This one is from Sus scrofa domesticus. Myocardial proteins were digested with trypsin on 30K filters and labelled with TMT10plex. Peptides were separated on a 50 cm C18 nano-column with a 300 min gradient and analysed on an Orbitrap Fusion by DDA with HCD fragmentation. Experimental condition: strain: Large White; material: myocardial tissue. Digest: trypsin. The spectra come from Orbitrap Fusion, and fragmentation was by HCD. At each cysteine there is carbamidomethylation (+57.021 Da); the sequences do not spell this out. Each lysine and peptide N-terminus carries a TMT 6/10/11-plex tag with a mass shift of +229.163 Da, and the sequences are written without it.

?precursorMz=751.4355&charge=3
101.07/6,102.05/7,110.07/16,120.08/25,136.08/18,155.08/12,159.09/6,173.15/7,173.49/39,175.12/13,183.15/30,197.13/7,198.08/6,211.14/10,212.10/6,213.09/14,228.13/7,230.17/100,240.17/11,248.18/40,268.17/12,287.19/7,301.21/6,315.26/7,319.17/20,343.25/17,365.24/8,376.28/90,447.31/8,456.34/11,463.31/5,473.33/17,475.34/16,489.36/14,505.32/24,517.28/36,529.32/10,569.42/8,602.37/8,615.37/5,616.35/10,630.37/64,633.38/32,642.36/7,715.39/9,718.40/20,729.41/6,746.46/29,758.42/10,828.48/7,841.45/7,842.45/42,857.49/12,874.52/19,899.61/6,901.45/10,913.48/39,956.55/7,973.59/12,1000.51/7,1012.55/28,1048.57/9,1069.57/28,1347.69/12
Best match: SAELPDAVGPIVQLQEK (0.99)
Theoretical neutral mass: 2251.2829 Da | Precursor mass error: +0.8 ppm | Intensity explained: 59% | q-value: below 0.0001 | Measured neutral mass: 2251.285 Da | Order not fixed by the main ion series: S1-E3, P5-D6, P10-I11
Fragment annotation:
101.07/6 imm(Q),102.05/7 imm(E),110.07/16 none,120.08/25 none,136.08/18 none,155.08/12 GP internal,159.09/6 none,173.15/7 none,173.49/39 none,175.12/13 none,183.15/30 LP-CO internal,197.13/7 none,198.08/6 none,211.14/10 LP internal,212.10/6 none,213.09/14 PD internal,228.13/7 VQ internal,230.17/100 cleaved tag,240.17/11 none,248.18/40 none,268.17/12 GPI internal,287.19/7 none,301.21/6 none,315.26/7 none,319.17/20 none,343.25/17 none,365.24/8 none,376.28/90 y1,447.31/8 none,456.34/11 none,463.31/5 none,473.33/17 none,475.34/16 none,489.36/14 none,505.32/24 y2,517.28/36 b3,529.32/10 none,569.42/8 none,602.37/8 a4,615.37/5 y3-H2O,616.35/10 y3-NH3,630.37/64 b4,633.38/32 y3,642.36/7 none,715.39/9 none,718.40/20 none,729.41/6 none,746.46/29 y4,758.42/10 none,828.48/7 none,841.45/7 none,842.45/42 b6,857.49/12 y5-NH3,874.52/19 y5,899.61/6 none,901.45/10 none,913.48/39 b7,956.55/7 none,973.59/12 y6,1000.51/7 none,1012.55/28 b8,1048.57/9 none,1069.57/28 b9,1347.69/12 none